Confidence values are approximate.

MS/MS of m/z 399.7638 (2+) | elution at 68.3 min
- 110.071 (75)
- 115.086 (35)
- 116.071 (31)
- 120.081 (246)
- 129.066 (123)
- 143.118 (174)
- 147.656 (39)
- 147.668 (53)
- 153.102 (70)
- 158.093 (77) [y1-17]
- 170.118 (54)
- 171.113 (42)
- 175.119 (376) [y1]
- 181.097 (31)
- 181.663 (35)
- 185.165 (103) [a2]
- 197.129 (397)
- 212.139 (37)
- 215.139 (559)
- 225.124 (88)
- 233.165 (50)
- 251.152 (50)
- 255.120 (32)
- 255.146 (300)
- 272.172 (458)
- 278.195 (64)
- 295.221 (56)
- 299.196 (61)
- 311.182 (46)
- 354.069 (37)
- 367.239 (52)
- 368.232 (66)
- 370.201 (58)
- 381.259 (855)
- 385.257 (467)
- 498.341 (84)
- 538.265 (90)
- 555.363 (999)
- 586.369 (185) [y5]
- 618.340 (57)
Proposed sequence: VLAVLQR
P(correct): 55%

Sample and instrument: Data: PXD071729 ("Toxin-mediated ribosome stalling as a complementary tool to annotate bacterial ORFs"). The sample material stems from Mycobacterium tuberculosis H37Rv. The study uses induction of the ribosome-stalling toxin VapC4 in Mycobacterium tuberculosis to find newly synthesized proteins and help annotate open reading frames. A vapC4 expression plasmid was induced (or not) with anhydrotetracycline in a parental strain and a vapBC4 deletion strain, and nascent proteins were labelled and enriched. Peptides were produced with trypsin as the protease. Instrument = Orbitrap Eclipse.